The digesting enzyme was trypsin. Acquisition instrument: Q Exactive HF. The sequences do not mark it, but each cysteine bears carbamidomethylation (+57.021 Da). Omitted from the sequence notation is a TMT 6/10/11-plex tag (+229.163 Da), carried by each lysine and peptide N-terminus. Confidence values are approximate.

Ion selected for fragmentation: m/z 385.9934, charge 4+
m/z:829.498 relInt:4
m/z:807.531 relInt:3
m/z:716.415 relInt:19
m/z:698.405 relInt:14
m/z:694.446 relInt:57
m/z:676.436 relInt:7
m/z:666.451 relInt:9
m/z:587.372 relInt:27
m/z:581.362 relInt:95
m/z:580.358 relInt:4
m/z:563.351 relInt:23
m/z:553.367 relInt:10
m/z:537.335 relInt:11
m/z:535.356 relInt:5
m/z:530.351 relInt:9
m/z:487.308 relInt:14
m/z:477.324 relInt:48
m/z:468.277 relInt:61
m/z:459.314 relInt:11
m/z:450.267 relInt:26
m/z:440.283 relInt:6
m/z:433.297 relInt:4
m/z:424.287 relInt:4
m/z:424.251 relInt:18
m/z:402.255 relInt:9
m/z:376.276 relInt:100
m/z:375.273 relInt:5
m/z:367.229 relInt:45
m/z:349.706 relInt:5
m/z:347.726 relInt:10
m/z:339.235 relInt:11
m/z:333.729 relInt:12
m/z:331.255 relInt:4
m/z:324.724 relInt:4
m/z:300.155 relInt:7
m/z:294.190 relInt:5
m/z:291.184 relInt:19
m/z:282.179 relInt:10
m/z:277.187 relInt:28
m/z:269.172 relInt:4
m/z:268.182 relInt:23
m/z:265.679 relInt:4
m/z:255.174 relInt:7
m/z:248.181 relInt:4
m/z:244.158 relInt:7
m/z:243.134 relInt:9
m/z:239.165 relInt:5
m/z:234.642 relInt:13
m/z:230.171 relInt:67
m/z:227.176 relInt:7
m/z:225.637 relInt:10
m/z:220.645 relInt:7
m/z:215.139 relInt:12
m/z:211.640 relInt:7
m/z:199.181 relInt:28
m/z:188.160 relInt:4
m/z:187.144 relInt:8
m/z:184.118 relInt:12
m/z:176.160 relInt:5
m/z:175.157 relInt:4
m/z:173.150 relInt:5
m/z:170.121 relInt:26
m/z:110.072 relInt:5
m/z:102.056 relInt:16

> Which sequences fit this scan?
HTLIIEGATK, confident

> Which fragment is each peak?
102.056: imm(E)
110.072: imm(H)
184.118: b1++
187.144: int(TL-CO)
199.181: int(LI-CO)
215.139: int(TL)
225.637: b2-H2O++
227.176: int(LI)
230.171: tag ion
234.642: b2++
239.165: y2++
243.134: int(IE)
265.679: y3-H2O++
282.179: b3-H2O++
291.184: b3++
294.190: y4-H2O++
300.155: int(IEG)
339.235: a1
347.726: b4++
367.229: b1
376.276: y1
440.283: a2
450.267: b2-H2O
459.314: y2-H2O
468.277: b2
477.324: y2
530.351: y3-H2O
553.367: a3
563.351: b3-H2O
581.362: b3
587.372: y4-H2O
666.451: a4
676.436: b4-H2O
694.446: b4
716.415: y5-H2O
807.531: b5
829.498: y6-H2O

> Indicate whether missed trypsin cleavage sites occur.
Count: 0.

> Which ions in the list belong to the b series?
b1, b2, b3, b4 and b5.

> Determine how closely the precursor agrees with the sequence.
With a calculated m/z of 385.9920, the error comes to +3.5 ppm.